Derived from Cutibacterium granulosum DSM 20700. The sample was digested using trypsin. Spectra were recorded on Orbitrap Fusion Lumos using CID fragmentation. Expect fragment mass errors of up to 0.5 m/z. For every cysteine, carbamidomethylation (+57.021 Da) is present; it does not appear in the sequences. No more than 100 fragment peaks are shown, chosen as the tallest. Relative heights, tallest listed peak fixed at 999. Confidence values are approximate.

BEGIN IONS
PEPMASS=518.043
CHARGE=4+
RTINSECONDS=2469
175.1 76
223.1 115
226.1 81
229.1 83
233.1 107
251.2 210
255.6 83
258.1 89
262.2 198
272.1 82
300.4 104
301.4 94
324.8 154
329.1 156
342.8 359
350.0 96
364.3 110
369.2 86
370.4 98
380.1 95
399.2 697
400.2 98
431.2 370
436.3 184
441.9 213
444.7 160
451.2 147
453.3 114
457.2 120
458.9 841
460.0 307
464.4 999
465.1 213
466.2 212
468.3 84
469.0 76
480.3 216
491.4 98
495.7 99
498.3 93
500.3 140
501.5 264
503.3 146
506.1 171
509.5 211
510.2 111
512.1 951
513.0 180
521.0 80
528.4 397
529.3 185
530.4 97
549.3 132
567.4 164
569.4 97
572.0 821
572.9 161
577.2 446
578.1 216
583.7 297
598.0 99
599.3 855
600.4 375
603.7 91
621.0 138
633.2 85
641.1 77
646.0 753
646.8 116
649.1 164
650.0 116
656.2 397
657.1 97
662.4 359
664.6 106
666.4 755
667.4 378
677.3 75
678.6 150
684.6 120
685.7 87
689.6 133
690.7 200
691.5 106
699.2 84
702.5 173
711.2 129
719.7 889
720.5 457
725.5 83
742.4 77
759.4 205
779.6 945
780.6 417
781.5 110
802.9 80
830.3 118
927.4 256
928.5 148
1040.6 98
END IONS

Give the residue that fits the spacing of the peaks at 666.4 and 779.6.
Difference 113.2, in line with leucine or isoleucine (L/I) (residue mass 113.1).

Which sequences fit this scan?
- RIPVTVLHLLPACAEHSR | 99%

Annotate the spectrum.
175.1	y1
262.2	y2
399.2	y3
400.2	y3 isotope
431.2	y11+++
458.9	b8++
464.4	y8++
510.2	y4-H2O
521.0	y9++
528.4	y4
529.3	y4 isotope
549.3	b5-H2O
567.4	b5
572.0	b10++
577.2	y10++
599.3	y5
600.4	y5 isotope
646.0	y11++
656.2	b12++
666.4	b6
667.4	b6 isotope
702.5	y12++
742.4	y6-NH3
759.4	y6
779.6	b7
780.6	b7 isotope
830.3	y7
927.4	y8
928.5	y8 isotope